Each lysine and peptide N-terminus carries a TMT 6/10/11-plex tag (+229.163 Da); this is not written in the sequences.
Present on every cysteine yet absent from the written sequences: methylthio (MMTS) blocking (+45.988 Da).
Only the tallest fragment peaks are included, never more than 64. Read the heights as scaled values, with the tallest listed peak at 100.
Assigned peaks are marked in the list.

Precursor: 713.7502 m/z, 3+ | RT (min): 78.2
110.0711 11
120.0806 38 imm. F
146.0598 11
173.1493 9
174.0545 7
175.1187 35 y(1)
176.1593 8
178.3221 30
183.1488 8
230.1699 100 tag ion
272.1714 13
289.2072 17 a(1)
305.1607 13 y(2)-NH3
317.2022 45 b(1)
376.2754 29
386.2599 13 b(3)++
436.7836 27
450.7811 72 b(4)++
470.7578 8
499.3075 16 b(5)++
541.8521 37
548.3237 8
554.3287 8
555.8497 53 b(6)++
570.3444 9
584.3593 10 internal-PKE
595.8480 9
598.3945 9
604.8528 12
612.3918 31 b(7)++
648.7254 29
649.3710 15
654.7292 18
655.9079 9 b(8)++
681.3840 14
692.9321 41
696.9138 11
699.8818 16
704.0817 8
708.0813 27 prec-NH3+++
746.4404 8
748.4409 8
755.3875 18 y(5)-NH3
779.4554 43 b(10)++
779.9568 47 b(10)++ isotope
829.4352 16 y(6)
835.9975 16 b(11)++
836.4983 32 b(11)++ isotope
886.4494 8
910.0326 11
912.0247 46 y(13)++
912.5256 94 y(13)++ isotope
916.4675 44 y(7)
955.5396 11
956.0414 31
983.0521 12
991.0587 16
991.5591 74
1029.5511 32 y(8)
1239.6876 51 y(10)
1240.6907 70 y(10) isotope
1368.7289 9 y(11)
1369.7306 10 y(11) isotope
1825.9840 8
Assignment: SPKEPLISGW[Trp->Kynurenin]LFFR
Certainty: 90%
Also possible: none
Modifications: oxidation to kynurenine on W10; Chemical formula: C97[13C]8H161N21[15N]2O24; Theoretical neutral mass: 2138.2294 Da; Error: -0.3 ppm; Cleavages seen: 10 of 13; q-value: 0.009; Protein: Sarcoplasmic/endoplasmic reticulum calcium ATPase 1 (Atp2a1, Q8R429); Residues: 823-836; Stretches of unproven order: P2-K3, G9-W10

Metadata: The sample originates from Mus musculus. The study asks how the natural compound Corylin delays aging in mice, using proteome, phosphoproteome and lysine acetylome profiling of quadriceps, kidney and liver from male and female mice. Young, aged, and aged Corylin-treated mice are compared, with samples multiplexed by TMT 10-plex labeling alongside a pooled reference channel. These runs are the phosphoproteome part. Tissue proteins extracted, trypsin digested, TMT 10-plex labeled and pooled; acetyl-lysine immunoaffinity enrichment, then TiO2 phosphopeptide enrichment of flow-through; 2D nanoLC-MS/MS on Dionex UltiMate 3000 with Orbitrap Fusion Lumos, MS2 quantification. Recorded for this sample: strain: C57BL/6J; material: quadriceps muscle; extract: TiO2 phosphopeptide enrichment (acetyl-lysine flow-through); sex: female; mixed groups: young, aged, aged + Corylin, pooled reference. The digest was prepared with trypsin. What were the spectra measured on? Orbitrap Fusion Lumos.